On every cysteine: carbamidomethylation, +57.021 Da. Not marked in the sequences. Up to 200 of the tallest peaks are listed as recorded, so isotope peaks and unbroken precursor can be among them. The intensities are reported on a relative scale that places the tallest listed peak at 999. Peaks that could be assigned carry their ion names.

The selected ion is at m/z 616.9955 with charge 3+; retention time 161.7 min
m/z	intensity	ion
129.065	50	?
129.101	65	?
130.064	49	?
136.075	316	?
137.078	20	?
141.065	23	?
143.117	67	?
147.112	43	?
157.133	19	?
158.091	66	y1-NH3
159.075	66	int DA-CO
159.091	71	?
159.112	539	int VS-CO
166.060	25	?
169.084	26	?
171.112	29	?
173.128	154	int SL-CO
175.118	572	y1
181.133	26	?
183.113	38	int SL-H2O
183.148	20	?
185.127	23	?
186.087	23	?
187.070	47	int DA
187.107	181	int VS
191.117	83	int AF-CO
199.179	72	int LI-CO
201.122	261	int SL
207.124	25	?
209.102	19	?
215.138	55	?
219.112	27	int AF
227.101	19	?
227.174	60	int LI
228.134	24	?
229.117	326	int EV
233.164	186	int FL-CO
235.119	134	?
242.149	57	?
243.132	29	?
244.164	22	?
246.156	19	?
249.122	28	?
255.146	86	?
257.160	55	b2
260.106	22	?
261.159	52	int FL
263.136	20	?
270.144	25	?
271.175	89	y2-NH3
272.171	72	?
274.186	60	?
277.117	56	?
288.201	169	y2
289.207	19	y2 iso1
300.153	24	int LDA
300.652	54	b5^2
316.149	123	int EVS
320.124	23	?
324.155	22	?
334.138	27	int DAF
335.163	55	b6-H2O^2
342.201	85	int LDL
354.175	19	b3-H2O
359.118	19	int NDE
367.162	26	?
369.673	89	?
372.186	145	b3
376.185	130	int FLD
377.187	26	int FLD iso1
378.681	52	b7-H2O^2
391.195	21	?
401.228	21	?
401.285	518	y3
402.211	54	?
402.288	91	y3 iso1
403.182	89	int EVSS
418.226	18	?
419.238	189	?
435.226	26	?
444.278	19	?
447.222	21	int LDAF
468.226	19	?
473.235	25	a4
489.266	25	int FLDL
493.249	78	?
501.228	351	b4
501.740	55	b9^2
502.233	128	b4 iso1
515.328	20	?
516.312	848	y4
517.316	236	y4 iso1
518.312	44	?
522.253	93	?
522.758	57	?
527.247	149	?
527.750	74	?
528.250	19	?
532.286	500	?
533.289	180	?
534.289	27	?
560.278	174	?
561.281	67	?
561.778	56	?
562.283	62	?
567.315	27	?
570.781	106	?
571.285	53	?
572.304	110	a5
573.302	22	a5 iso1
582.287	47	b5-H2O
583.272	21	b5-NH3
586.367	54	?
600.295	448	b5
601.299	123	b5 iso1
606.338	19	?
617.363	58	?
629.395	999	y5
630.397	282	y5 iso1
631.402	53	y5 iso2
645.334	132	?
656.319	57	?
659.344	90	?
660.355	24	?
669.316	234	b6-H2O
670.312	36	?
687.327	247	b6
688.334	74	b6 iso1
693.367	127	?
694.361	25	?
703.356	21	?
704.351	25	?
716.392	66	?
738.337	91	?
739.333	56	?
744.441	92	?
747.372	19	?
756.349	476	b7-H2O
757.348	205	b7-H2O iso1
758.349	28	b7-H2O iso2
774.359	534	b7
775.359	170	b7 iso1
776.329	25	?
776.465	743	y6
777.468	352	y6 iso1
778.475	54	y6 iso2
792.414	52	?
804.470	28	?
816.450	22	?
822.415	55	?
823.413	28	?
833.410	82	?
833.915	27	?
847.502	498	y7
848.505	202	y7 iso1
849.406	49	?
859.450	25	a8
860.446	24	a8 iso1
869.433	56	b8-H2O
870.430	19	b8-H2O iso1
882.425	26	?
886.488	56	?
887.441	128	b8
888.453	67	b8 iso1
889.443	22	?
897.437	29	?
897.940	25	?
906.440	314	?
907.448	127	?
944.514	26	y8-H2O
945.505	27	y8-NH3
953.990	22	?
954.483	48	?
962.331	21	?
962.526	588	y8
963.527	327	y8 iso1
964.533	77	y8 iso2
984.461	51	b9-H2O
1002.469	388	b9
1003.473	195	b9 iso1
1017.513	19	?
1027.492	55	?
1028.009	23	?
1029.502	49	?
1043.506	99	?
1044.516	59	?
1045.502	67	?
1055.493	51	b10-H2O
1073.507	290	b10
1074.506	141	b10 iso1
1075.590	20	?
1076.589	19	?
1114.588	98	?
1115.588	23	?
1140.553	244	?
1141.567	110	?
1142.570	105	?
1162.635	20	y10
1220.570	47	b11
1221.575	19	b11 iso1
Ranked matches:
#1 K[Methyl]NDEVSSLDAFLDLIR 0.85
#2 another sequence or form 0.15
Mods: methylation on K1 | Elemental formula: C81H133N21O28 | Calculated mass: 1847.9629 Da | Precursor mass error: +1.0 ppm | Intensity explained: 68% | Bonds covered: 14 of 15 | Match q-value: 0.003 | Protein match: Excitatory amino acid transporter 2 (Slc1a2, P43006) | Protein positions: 158-173 | Organism: Mus musculus

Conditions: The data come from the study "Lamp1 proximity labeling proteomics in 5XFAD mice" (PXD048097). The specimen is from Mus musculus. Experimental condition: treatment: proximity labeling with Lamp1 bait. Proteins were proteolysed with trypsin. Instrument used: Q Exactive. Fragmentation used: HCD.